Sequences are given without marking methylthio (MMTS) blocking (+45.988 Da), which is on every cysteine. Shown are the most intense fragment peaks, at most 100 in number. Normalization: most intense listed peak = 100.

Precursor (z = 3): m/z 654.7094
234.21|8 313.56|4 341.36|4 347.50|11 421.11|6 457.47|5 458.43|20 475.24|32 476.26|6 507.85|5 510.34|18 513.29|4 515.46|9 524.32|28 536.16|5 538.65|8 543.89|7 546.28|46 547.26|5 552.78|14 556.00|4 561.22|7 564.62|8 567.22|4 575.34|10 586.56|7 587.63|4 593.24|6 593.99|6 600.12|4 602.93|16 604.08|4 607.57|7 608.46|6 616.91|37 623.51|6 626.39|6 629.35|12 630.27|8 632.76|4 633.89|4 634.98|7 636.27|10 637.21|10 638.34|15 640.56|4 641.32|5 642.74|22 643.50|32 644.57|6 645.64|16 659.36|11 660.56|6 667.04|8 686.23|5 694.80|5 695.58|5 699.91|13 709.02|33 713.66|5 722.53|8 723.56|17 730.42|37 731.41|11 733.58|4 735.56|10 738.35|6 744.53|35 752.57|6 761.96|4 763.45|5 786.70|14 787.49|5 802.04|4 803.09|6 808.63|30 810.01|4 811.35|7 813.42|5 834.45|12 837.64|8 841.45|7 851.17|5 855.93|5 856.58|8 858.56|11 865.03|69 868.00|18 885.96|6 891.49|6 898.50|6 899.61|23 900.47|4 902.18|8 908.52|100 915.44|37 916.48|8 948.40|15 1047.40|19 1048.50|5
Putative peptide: NLLVHSVAGGVGQAIAQLSK - 0.99
Modifications: none; Elemental formula: C86H148N26O26; Theoretical neutral mass: 1961.1058 Da; Precursor error: +0.3 ppm; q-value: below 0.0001; From protein: Enoyl reductase (ER) domain-containing protein (BEMITA_LOCUS11031, A0A9P0F530); Protein positions: 177-196; Species: Bemisia tabaci; Order not fixed by the main ion series: N1-L2, H5-V7
Fragment matches: b_19++ 908.52, b_18++ 865.03, y_5 546.28, b_13++ 616.91, y_9 915.44, y_7 730.42, b_16++ 744.53, b_15++ 709.02, b_14-H2O++ 643.50, y_4 475.24, b_17++ 808.63, b_11++ 524.32, b_19-H2O++ 899.61, y_9++ 458.43, b_11 1047.40, y_18++ 868.00, b_10 948.40, b_12++ 552.78, b_15-H2O++ 699.91, b_8 834.45, y_7 iso1 731.41, y_8 858.56, y_6 659.36, b_16-H2O++ 735.56, b_11-H2O++ 515.46, y_2 234.21, y_9 iso1 916.48, y_17++ 811.35, y_8-NH3 841.45, y_4 iso1 476.26, b_9 891.49, y_5 iso1 547.26, b_7 763.45, b_11 iso1 1048.50, y_16++ 761.96

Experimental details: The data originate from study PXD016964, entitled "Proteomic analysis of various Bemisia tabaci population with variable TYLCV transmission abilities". Taxonomy: Bemisia tabaci. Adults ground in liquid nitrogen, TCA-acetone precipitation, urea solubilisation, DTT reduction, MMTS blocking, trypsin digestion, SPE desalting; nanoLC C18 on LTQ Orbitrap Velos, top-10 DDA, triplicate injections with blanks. Experimental condition: material: whole adult insects; medium: cotton seedlings. Protease: trypsin. Acquisition was done on LTQ Orbitrap Velos. The fragment scans are low resolution (about ±0.5 m/z).